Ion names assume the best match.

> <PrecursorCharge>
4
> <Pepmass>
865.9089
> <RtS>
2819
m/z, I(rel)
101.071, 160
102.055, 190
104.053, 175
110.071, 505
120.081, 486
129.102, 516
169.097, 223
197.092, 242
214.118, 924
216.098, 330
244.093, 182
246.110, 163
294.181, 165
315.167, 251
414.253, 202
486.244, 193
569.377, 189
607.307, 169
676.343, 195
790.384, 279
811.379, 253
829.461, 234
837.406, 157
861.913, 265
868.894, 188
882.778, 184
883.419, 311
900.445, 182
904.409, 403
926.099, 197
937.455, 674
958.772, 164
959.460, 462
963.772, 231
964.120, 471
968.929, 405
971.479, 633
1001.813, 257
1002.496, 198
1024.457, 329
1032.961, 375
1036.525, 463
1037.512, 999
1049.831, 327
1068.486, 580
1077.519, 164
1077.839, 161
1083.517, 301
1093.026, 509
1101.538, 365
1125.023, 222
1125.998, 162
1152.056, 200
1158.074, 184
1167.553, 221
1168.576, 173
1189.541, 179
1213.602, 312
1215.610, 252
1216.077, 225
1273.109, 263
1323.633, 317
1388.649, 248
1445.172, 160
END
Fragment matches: {"Q immonium": 101.071, "E immonium": 102.055, "M immonium": 104.053, "H immonium": 110.071, "F immonium": 120.081, "y1-H2O": 129.102, "b2-NH3": 197.092, "b2": 214.118, "NT internal": 216.098, "NE internal": 244.093, "TGS internal": 246.110, "y2": 294.181, "b3": 315.167, "y6": 676.343, "y7": 790.384, "y8": 937.455, "y16(2+)": 959.460, "y25(3+)": 963.772, "y9": 1036.525, "y18(2+)": 1037.512, "y19-NH3(2+)": 1093.026, "y19(2+)": 1101.538, "y20(2+)": 1158.074, "y10": 1167.553, "y21(2+)": 1215.610, "y22(2+)": 1273.109, "y23(2+)": 1323.633, "y25(2+)": 1445.172}
What it could be:
#1 VNTGSLNETDDIQGVSHFLEHMVFNGSTHFK 0.99
Modified residues: none
Molecular formula: C151H226N42O50S
Calculated mass: 3459.6154 Da
Explained intensity: 51%
From protein: Peptidase M16 domain protein (Amuc_0576, B2UPD6)
Residues the ladder does not order: V1-N2, G4-L6, N7-E8, G14-V15, S16-H21, G26-H29, F30-K31

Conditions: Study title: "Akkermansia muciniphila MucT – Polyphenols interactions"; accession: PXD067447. Origin (species): Akkermansia muciniphila ATCC BAA-835. Sample details: strain: MucT (ATCC BAA-835); material: cells; medium: basal medium; treatment: vehicle control; time: 21 h. Digestion was done with trypsin. The peptide ions were fragmented by HCD; the mass spectrometer was Orbitrap Exploris 480.